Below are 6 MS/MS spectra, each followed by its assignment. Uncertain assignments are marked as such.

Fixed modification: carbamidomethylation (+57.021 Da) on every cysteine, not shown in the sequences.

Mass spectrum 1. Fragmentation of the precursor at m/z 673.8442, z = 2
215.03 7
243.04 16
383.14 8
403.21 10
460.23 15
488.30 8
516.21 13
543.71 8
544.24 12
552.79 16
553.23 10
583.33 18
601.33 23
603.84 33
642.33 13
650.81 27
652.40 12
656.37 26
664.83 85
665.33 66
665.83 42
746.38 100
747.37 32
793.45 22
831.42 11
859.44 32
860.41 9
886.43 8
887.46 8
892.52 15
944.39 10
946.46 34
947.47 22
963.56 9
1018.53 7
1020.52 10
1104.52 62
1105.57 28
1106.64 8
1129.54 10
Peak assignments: 215.03: a2, 243.04: b2, 383.14: b4-H2O, 403.21: y4, 460.23: a5, 488.30: b5, 516.21: y5, 543.71: y11-H2O^2+, 552.79: y11^2+, 583.33: b6-H2O, 601.33: b6, 664.83: prec-H2O^2+, 746.38: y7, 747.37: y7 M+1, 831.42: b8, 859.44: y8, 860.41: y8 M+1, 944.39: b9, 946.46: y9, 947.47: y9 M+1, 1104.52: y11, 1105.57: y11 M+1, 1129.54: b11
Top hit: LESASLN[+0.9840]DLGQAK (probable)
Modifications: deamidation on N7

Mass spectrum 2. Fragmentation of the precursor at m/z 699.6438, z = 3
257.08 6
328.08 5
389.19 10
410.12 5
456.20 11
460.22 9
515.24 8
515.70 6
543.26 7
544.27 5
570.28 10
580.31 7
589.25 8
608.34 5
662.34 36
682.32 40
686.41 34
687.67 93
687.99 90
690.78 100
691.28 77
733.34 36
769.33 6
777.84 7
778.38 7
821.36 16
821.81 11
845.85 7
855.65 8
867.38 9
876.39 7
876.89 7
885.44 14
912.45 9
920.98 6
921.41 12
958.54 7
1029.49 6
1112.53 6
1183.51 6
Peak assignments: 257.08: b3, 328.08: b4, 389.19: y3, 456.20: b5, 460.22: y4, 515.70: b11^2+, 543.26: b6, 570.28: y11^2+, 589.25: b12^2+, 662.34: y6, 733.34: y7, 777.84: y15^2+, 821.36: y16^2+, 845.85: b18-H2O^2+, 876.39: y17-H2O^2+, 885.44: y17^2+, 920.98: y18^2+, 921.41: y9, 958.54: b10, 1029.49: b11
Top hit: ANAAQSTADQAM[+15.9949]STAN[+0.9840]SANQK (likely); or ANAAQSTADQAM[+15.9949]STANSAN[+0.9840]QK (unlikely); or ANAAQSTADQAM[+15.9949]STANSANQ[+0.9840]K (unlikely)
The site of the modification is ambiguous.

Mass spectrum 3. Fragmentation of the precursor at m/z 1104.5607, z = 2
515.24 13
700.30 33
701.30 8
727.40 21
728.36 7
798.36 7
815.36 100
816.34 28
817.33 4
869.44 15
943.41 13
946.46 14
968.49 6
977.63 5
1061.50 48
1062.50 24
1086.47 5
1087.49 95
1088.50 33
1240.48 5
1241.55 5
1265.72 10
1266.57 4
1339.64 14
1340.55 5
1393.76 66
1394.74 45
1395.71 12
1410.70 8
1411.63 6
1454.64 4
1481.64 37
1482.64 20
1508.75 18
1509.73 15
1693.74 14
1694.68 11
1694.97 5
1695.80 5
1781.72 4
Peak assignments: 515.24: y5, 700.30: b6, 701.30: b6 M+1, 727.40: y7, 728.36: y7 M+1, 815.36: b7, 816.34: b7 M+1, 869.44: y9, 943.41: b9, 968.49: y10, 1240.48: b12, 1241.55: b12 M+1, 1265.72: y13, 1266.57: y13 M+1, 1339.64: b13, 1340.55: b13 M+1, 1393.76: y15, 1394.74: y15 M+1, 1410.70: b14, 1411.63: b14 M+1, 1481.64: b15, 1482.64: b15 M+1, 1508.75: y16, 1509.73: y16 M+1, 1693.74: b17, 1694.68: b17 M+1
Top hit: IRDEADN[+0.9840]GAPTVVAAPDSPLAK (probable)
Modifications: deamidation on N7

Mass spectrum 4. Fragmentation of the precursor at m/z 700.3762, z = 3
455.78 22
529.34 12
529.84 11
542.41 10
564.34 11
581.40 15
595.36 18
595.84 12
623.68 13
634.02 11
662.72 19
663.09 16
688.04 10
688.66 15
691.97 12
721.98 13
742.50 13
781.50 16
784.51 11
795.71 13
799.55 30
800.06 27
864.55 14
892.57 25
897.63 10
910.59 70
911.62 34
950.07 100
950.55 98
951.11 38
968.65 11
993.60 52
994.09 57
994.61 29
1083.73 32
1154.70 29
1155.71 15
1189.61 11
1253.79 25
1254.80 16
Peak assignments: 455.78: y9^2+, 529.34: y10^2+, 595.36: b11^2+ or y17^3+, 634.02: y18^3+, 742.50: y7, 799.55: y15^2+, 892.57: y17^2+ or y9-H2O, 910.59: y9, 911.62: y9 M+1, 950.07: y18^2+, 993.60: y19^2+, 1189.61: b11
Top hit: ISN[+0.9840]GEGVERVFPAQSPALVK (possible)

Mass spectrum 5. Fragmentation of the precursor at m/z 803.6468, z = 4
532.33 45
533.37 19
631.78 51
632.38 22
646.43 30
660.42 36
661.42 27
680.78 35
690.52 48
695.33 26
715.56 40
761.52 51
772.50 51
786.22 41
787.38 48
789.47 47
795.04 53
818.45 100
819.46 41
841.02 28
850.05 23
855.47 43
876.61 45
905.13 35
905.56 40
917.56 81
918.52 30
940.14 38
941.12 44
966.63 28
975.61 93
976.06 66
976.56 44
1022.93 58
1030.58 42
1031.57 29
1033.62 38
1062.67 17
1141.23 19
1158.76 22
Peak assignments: 532.33: y5, 533.37: y5 M+1, 660.42: y7, 772.50: b9, 940.14: b21^2+, 966.63: b22-H2O^2+, 975.61: b22^2+, 1033.62: y12
Top hit: GAVASLMAAVSTLLQ[+0.9840]HAGAGAAGDGTGAGSGAGEQAK (possible); or GAVASLMAAVSTLLQHAGAGAAGDGTGAGSGAGEQ[+0.9840]AK (unlikely)
The site of the modification is ambiguous.

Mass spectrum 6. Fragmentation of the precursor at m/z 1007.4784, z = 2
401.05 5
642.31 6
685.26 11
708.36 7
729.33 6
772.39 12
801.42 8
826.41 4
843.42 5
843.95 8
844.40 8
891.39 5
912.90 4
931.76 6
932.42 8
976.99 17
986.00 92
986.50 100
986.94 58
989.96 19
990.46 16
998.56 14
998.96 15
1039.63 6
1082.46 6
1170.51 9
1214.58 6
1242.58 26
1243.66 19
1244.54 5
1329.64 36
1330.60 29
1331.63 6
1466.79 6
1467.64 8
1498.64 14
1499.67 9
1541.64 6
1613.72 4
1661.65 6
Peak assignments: 401.05: b5, 685.26: b7, 772.39: b8, 801.42: y7, 843.95: b17-H2O^2+, 932.42: y8, 998.56: prec-H2O^2+, 1082.46: b11, 1242.58: y11, 1243.66: y11 M+1, 1329.64: y12, 1330.60: y12 M+1, 1466.79: y13, 1541.64: b16, 1613.72: y14
Top hit: [+43.0058]-SAGAAFHSPNVMGTGIYYK (unlikely)

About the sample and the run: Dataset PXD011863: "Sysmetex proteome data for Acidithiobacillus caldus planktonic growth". Source organism: Acidithiobacillus caldus. Part of a biomining project studying planktonic and mineral-attached (biofilm) cells of acidophilic bacteria during chalcopyrite bioleaching, alone or in combinations and inoculation orders. This dataset holds proteomes of planktonic Acidithiobacillus caldus cells. Digested with trypsin. Source instrument: LTQ Orbitrap Elite. Low-resolution MS/MS; allow 0.5 m/z on fragment masses.